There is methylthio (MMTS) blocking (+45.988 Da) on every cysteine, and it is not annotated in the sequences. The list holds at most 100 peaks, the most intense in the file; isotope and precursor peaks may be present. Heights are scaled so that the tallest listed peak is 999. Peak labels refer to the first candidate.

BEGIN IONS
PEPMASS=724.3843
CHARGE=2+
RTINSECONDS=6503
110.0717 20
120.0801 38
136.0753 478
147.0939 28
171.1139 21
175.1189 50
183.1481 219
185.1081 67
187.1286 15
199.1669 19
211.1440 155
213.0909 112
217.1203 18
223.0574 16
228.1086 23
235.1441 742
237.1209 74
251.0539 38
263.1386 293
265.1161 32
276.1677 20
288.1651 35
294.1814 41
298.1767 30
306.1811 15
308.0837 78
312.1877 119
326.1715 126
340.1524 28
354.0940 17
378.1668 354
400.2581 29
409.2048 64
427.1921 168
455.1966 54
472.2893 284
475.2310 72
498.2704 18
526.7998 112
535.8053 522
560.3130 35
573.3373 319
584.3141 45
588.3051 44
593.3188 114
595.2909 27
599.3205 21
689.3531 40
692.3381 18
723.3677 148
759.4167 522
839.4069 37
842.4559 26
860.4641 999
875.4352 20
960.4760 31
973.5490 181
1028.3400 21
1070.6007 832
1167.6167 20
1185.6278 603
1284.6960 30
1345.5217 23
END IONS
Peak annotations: 175.1189 [y1], 276.1677 [y2], 472.2893 [y4], 573.3373 [y5], 759.4167 [y6], 860.4641 [y7], 973.5490 [y8], 1070.6007 [y9], 535.8053 [y9(2+)], 1185.6278 [y10], 593.3188 [y10(2+)], 1284.6960 [y11], 263.1386 [b2], 378.1668 [b3], 588.3051 [b5], 689.3531 [b6], 875.4352 [b7], 842.4559 [y7-H2O], 526.7998 [y9-H2O(2+)], 1167.6167 [y10-H2O], 584.3141 [y10-H2O(2+)], 235.1441 [a2], 560.3130 [a5], 183.1481 [internal-PI-CO], 211.1440 [internal-PI], 298.1767 [internal-TPV], 326.1715 [internal-DPI], 498.2704 [internal-PITW], 599.3205 [internal-PITWT], 136.0753 [imm(Y)]
Possible identities:
1) YVDPITWTPVTR, probability 99%
Calculated mass: 1446.7507 Da; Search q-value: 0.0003; From protein: Peptidase A1 domain-containing protein (HPBE_LOCUS18140, A0A183G8F2); Residues: 20-31; Precursor neutral mass: 1446.754 Da; Stretches of unproven order: P9-V10

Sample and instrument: The sample was prepared from Heligmosomoides polygyrus bakeri. Conditions of this sample: material: excretory-secretory products; time: L4 stage (6 days post infection). The peptides result from digestion with trypsin. Recorded on LTQ Orbitrap Elite.